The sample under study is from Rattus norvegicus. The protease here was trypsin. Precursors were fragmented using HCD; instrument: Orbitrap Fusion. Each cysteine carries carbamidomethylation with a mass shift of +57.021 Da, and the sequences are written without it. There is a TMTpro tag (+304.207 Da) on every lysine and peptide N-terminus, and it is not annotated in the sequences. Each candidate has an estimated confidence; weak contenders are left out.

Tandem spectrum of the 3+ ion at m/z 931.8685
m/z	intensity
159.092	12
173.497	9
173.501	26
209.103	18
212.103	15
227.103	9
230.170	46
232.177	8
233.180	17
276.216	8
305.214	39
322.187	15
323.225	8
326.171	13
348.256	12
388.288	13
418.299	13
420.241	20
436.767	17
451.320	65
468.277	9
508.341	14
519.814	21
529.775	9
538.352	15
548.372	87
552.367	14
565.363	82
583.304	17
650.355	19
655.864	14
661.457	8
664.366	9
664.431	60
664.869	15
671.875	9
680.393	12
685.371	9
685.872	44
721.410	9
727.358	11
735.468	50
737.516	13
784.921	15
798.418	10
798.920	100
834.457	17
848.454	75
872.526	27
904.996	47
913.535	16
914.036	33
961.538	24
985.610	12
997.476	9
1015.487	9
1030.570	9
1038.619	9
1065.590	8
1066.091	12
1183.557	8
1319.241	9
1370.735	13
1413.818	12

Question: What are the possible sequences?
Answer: {"KWDTCAPEVILHAVGGK": 0.99}

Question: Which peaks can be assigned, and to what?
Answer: y1 (451.320); y2 (508.341); y3 (565.363); y4 (664.431); y5 (735.468); y6 (872.526); y6++ (436.767); y7 (985.610); b1 (737.516); b3 (1038.619); b3++ (519.814); b5++ (650.355); b6 (1370.735); b6++ (685.872); b8++ (798.920); b9++ (848.454); b10++ (904.996); b11++ (961.538); b13++ (1065.590); int(HA) (209.103); int(PE) (227.103); int(LHA) (322.187); int(PEV) (326.171); imm. W (159.092); tag ion (305.214); b13++ isotope (1066.091)

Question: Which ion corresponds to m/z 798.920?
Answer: For m/z 798.920, the assignment is b8++: the first 8 residues (KWDTCAPE), charge 2+.

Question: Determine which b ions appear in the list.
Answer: b1, b3, b5, b6, b8, b9, b10, b11 and b13.